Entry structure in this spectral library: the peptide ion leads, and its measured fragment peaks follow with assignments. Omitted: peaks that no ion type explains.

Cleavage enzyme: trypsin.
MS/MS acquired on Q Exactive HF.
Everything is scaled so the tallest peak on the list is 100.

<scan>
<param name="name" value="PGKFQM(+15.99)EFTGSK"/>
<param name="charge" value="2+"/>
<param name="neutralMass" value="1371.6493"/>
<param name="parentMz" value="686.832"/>
<m_z>120.080 127.087 129.102 130.086 147.114 155.082 186.124 216.136 234.145 283.176 291.168 392.214 412.235 430.248 539.287 577.798 606.312 609.794 638.309 654.834 668.325 677.828 678.324 751.360 815.364 879.422 943.421 1026.488 1090.490 1211.612 1275.589</m_z>
<rel_int>8 8 100 16 24 16 44 8 19 32 22 28 11 32 15 15 10 8 15 59 17 8 11 20 13 22 12 54 32 16 7</rel_int>
<ion>"imm(F)" "a2" "y1-H2O" "y1-NH3" "y1" "b2" "internal GK" "y2-H2O" "y2" "b3" "y3" "y4" "b4-H2O" "b4" "y5" "y10-CH4SO^2" "y11-CH4SO^2" "y10^2" "y11^2" "prec-CH4SO^2" "y6" "prec-H2O^2" "prec-NH3^2" "y7-CH4SO" "y7" "y8-CH4SO" "y8" "y9-CH4SO" "y9" "y11-CH4SO" "y11"</ion>
</scan>
Certainty: 99%

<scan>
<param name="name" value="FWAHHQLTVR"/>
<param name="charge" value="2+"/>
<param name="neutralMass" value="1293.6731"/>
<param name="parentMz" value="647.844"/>
<m_z>120.081 159.093 175.118 181.109 187.145 201.123 209.104 215.140 275.125 306.161 334.157 375.239 377.222 445.751 481.270 488.321 542.255 565.801 574.304 616.380 753.439 890.498 961.536</m_z>
<rel_int>69 11 36 15 11 6 17 9 6 23 19 6 23 44 25 13 12 6 21 37 100 36 55</rel_int>
<ion>"imm(F)" "imm(W)" "y1" "internal AH-CO" "internal LT-CO" "internal TV" "internal AH" "internal LT" "internal HH" "a2" "b2" "y3" "y6^2" "y7^2" "y8^2" "y4" "b4" "y9-NH3^2" "y9^2" "y5" "y6" "y7" "y8"</ion>
</scan>
Certainty: 99%